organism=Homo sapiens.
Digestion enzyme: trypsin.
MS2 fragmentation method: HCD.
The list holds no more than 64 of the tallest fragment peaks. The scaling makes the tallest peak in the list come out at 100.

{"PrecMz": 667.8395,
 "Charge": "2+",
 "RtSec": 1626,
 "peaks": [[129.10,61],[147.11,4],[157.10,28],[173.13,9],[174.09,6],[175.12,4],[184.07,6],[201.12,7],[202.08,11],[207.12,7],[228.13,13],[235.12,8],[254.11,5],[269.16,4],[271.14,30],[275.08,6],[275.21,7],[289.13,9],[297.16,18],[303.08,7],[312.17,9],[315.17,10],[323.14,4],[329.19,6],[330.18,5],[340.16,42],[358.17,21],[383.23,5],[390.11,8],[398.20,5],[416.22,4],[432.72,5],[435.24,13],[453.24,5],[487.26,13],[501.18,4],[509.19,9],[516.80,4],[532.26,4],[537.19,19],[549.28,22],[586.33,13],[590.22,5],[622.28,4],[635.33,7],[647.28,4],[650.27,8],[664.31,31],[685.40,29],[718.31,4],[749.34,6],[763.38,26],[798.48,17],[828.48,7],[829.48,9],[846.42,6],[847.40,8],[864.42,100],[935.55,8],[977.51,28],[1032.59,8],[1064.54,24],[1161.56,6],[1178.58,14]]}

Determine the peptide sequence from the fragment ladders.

Neutral precursor mass: 1333.664 Da, from m/z 667.8395 at charge 2+.

Stepping through the y ions from the C-terminus, beginning from water plus a proton (19.018):
y1 147.11: +128.09 = K
y2 275.21: +128.10 = K
y3 435.24: +160.03 = C(+57.02)
y4 549.28: +114.04 = N
y5 664.31: +115.03 = D
y6 763.38: +99.07 = V
y7 864.42: +101.04 = T
y8 977.51: +113.09 = L/I
y9 1064.54: +87.03 = S
y10 1178.58: +114.04 = N
What is left from the last y ion to MH+: 156.09 = tentatively R, or G + V, order unknown

The b series goes from the N-terminus, and its starting value is a proton (1.007):
b 157.10: +156.09 = tentatively R, or G + V, order unknown
b 271.14: +114.04 = N
b 358.17: +87.03 = S

Partial sequence: [156.09]NSLTVDNC[Carbamidomethyl]KK. L = Leu or Ile.

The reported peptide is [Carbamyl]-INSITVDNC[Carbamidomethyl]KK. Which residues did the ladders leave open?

- [Carbamyl]-I: calculated 156.090, observed 156.09
Calculated mass 1333.666 Da; observed 1333.664 Da.

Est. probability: 0.99
Fragment matches:
* 129.10 = a1
* 147.11 = y1
* 157.10 = b1
* 173.13 = internal-SI-CO
* 174.09 = internal-NS-CO
* 184.07 = internal-NS-H2O
* 201.12 = internal-SI
* 202.08 = internal-NS
* 254.11 = b2-NH3
* 271.14 = b2
* 275.08 = internal-NC[Carbamidomethyl]
* 275.21 = y2
* 289.13 = internal-C[Carbamidomethyl]K
* 297.16 = internal-NSI-H2O
* 315.17 = internal-NSI
* 330.18 = a3
* 340.16 = b3-H2O
* 358.17 = b3
* 390.11 = internal-DNC[Carbamidomethyl]
* 416.22 = internal-NSIT
* 432.72 = y7++
* 435.24 = y3
* 453.24 = b4-H2O
* 532.26 = y4-NH3
* 549.28 = y4
* 647.28 = y5-NH3
* 664.31 = y5
* 763.38 = y6
* 846.42 = y7-H2O
* 847.40 = y7-NH3
* 864.42 = y7
* 977.51 = y8
* 1064.54 = y9
* 1161.56 = y10-NH3
* 1178.58 = y10